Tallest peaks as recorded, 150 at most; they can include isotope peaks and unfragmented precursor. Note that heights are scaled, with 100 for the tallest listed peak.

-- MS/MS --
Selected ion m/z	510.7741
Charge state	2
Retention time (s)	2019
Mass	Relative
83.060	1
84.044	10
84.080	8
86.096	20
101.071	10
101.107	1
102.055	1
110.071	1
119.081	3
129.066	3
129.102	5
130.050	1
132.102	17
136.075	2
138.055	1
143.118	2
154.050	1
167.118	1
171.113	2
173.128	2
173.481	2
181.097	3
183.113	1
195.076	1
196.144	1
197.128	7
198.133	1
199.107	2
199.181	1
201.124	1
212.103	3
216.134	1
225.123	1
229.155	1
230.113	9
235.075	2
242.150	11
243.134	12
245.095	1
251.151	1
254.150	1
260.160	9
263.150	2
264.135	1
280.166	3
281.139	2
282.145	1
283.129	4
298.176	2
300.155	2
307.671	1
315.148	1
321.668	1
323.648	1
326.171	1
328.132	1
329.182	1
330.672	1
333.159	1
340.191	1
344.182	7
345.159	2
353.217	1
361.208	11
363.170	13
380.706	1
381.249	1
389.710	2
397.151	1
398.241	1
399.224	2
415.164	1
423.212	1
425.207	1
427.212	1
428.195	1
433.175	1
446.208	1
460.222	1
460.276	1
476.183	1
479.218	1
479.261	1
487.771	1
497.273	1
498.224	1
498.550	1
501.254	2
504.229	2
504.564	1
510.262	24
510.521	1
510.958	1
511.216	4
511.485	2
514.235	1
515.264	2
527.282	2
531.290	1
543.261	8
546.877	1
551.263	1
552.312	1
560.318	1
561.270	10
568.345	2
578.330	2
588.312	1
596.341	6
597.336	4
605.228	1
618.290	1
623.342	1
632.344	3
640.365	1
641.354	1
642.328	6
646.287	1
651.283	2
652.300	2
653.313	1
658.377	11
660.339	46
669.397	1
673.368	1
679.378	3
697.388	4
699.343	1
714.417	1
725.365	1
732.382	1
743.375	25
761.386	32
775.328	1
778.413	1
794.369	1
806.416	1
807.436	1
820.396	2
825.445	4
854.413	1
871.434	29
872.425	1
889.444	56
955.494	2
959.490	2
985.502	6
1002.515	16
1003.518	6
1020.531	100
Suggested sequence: KSM[Oxidation]PTVTQI, very high
Formula: C43H77N11O15S; Calculated mass: 1019.5321 Da; Mass error: +1.5 ppm; Matched intensity: 60%; Bonds covered: 7 of 8; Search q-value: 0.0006; Protein match: DNA-directed RNA polymerase III subunit RPC2 (POLR3B, Q9NW08); Protein positions: 830-838; Taxon: Homo sapiens; Precursor neutral mass: 1019.534 Da; Order taken from the database: K1-S2
Ion assignments:
84.04 Imm-Q-NH3
84.08 Imm-K-NH3
86.10 Imm-L/I
101.07 Imm-Q
101.11 a1
132.10 y1
173.13 int TV-CO
183.11 int TV-H2O
199.11 b2-NH3
201.12 int TV
212.10 int TQ-H2O
216.13 b2
230.11 int TQ
235.08 int SM[Oxidation]
242.15 y2-H2O
243.13 y2-NH3
245.10 int M[Oxidation]P
260.16 y2
280.17 int PTV-H2O
281.14 b5 2+
298.18 int PTV
321.67 b6-H2O 2+
329.18 int VTQ
330.67 b6 2+
344.18 y3-NH3
345.16 b3-H2O
361.21 y3
363.17 b3
399.22 int PTVT
433.18 int SM[Oxidation]PT
460.22 b4
460.28 y4
497.27 b5-CH4SO
527.28 int PTVTQ
543.26 b5-H2O
561.27 b5
596.34 b6-CH4SO
632.34 a6
640.37 y6-H2O
641.35 y6-NH3
642.33 b6-H2O
658.38 y6
660.34 b6
697.39 b7-CH4SO
743.38 b7-H2O
761.39 b7
825.45 b8-CH4SO
871.43 b8-H2O
872.43 b8-NH3
889.44 b8

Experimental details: This one is from Homo sapiens. Data were acquired on peptides that had not been treated with a protease. Instrument used: Orbitrap Fusion.